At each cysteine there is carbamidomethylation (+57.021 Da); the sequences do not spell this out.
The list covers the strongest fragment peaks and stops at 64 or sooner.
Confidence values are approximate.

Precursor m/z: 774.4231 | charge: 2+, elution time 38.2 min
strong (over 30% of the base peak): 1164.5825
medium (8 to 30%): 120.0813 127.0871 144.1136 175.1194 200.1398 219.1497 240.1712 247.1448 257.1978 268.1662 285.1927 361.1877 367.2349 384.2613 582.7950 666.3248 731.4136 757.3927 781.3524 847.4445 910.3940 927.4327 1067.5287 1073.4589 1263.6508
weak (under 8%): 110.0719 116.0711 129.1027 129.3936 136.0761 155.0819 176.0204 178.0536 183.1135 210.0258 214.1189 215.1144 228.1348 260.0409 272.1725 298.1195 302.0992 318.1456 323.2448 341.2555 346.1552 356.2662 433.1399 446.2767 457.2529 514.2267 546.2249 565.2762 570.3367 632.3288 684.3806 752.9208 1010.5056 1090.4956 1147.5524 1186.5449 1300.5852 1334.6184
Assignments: y1 +R at 175.1194; y2 +P at 272.1725; y4 +GQ at 457.2529; y5 +L at 570.3367; y6 +N at 684.3806; y7 +Y at 847.4445; y8 +Y at 1010.5056; y9 +G at 1067.5287; y10 +P at 1164.5825; y10^2 at 582.7950; y11 +V at 1263.6508; y11^2 at 632.3288; b2 +K(+43.01)L at 285.1927; b3 +V at 384.2613; y10-NH3 at 1147.5524; b2-NH3 at 268.1662; b3-NH3 at 367.2349; a1 at 144.1136; a2 at 257.1978; a3 at 356.2662; PG-CO internal at 127.0871; PG internal at 155.0819; NL-CO internal at 200.1398; NL internal at 228.1348; PGY internal at 318.1456; imm(Y) at 136.0761
Possible sequences:
  K(+43.01)LVPGYYNLGQPR, good
  (+43.01)-KLVPGYYNLGQPR, speculative
Localization is not certain.
PTMs: carbamylation on K1
Calculated mass: 1546.8256 Da
Precursor error: +3.9 ppm
Matched intensity: 55%
Source protein: Putative NADH-quinone oxidoreductase, subunit G (NITINOP_1111, A0A0S4KUI4)
Stretches of unproven order: K1-L2, G10-Q11

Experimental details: The analysed material came from Candidatus Nitrospira inopinata. The peptides come from proteins digested with trypsin. The mass spectrometer used was Q Exactive HF, with HCD as the fragmentation method.